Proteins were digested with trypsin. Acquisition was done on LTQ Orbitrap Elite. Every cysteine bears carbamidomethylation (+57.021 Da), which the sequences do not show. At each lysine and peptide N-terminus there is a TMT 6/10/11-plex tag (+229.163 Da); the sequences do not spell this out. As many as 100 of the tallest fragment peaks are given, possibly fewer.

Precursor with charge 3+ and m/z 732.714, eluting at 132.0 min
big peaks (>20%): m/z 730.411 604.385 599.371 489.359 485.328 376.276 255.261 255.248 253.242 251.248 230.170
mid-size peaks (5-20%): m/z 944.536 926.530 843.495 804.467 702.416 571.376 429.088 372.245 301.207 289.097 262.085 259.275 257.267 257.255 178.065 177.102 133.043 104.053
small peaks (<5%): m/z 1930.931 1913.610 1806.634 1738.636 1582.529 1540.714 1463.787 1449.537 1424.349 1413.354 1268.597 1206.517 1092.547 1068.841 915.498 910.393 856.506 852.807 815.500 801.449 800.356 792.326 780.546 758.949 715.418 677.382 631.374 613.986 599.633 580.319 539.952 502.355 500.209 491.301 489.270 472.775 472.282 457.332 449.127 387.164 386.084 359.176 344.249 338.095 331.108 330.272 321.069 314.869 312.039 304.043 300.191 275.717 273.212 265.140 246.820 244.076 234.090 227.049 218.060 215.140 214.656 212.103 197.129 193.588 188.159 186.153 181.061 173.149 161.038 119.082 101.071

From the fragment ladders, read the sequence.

The precursor has m/z 732.714 and charge 3+, which gives a neutral mass of 2195.120 Da.

y series, C-terminal residue first, counted from water plus a proton (19.018):
y1 376.276: +357.258 = K(+229.16)
y2 489.359: +113.083 = L/I
y3 604.385: +115.026 = D
y5 804.467: +200.082 = maybe A + E; order not shown
y7 1092.547: +288.080 = maybe C(+57.02) + Q; order not shown
MH+ - last y ion: 1103.58 = an open gap

From a start of one proton (1.007), the b ions read from the N-terminal end:
b1 301.207: +300.200 = A with the terminal +229.16
b2 372.245: +71.038 = A
b3 485.328: +113.083 = L/I
b4 599.371: +114.043 = N
b5 730.411: +131.040 = M
b6 843.495: +113.084 = L/I
b7 944.536: +101.041 = T

The complement of y 1092.547 lies 160.05 from b 944.536: C(+57.02)

Partial sequence: AALNMLTC<gap 288.080><gap 200.082>DLK. L stands for leucine or isoleucine, which have the same mass.

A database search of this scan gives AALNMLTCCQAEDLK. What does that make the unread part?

C[Carbamidomethyl]Q weighs 288.089, for the gap of 288.080.
AE weighs 200.080, for the gap of 200.082.
The peptide's calculated mass is 2195.115 Da.

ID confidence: secure, 99%
Explained peaks: immonium Q 101.071 | immonium M 104.053 | immonium C(cam) 133.043 | int LT-18 197.129 | int LT 215.140 | whole tag 230.170 | int TC-28 234.090 | int TC-18 244.076 | int TC 262.085 | a1 273.212 | int CQ 289.097 | b1 301.207 | int CC 321.069 | a2 344.249 | int LNM 359.176 | b2 372.245 | y1 376.276 | int CCQ 449.127 | a3 457.332 | b3 485.328 | y2 489.359 | a4 571.376 | b4 599.371 | y3 604.385 | a5 702.416 | y4-18 715.418 | b5 730.411 | y5 804.467 | a6 815.500 | b6 843.495 | y6-17 915.498 | b7-18 926.530 | b7 944.536 | y7 1092.547